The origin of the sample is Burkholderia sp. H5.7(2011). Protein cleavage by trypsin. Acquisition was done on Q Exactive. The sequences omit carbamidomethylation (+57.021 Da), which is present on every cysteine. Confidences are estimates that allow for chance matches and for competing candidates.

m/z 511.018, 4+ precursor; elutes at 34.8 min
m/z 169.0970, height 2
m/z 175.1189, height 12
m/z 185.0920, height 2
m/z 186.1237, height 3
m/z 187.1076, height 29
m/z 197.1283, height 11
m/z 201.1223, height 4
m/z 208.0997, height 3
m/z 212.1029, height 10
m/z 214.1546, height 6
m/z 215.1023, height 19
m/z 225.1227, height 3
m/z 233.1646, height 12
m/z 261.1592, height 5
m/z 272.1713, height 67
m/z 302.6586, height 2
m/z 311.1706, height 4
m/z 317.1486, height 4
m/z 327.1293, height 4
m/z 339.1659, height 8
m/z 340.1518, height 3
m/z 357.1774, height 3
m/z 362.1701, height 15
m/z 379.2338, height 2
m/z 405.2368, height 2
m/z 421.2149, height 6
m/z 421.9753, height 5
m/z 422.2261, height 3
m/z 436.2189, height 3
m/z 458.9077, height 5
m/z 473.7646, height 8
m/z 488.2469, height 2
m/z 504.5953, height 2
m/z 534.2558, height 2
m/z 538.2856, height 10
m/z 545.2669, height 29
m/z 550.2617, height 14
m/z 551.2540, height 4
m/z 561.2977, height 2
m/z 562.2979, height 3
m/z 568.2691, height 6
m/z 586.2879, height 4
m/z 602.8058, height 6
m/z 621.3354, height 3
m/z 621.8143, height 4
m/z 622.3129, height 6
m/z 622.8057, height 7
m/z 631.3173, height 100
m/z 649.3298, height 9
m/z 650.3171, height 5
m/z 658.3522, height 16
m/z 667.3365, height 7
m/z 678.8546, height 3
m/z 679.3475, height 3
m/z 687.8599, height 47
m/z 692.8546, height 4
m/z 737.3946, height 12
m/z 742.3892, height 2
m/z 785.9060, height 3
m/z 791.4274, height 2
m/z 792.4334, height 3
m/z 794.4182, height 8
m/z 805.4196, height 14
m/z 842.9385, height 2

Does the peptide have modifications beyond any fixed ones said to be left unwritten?
The answer is no.

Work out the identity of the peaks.
y1 +R = 175.1189; y6 2+ = 405.2368; y7 2+ +H = 473.7646; y8 2+ +E = 538.2856; y9 2+ +E = 602.8058; y10 2+ +G = 631.3173; y10 3+ = 421.2149; y11 2+ +I = 687.8599; y11 3+ = 458.9077; y12 2+ +V = 737.3946; y13 2+ +N = 794.4182; y14 2+ +P = 842.9385; y14 3+ = 562.2979; y14 4+ = 421.9753; b3 +QID = 357.1774; b5 +PN = 568.2691; b6 +V = 667.3365; y6-NH3 = 792.4334; y10-H2O 2+ = 622.3129; y10-NH3 2+ = 622.8057; y11-H2O 2+ = 678.8546; y11-NH3 2+ = 679.3475; y13-NH3 2+ = 785.9060; b2-NH3 = 225.1227; b3-H2O = 339.1659; b3-NH3 = 340.1518; b4-H2O = 436.2189; b5-H2O = 550.2617; b6-H2O = 649.3298; b6-NH3 = 650.3171; a2 = 214.1546; internal PN = 212.1029; internal PNV = 311.1706; internal DPN = 327.1293; y14 4+ isotope = 422.2261

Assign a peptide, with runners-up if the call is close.
QIDPNVIGEEHYTITRR
Est. probability: 99%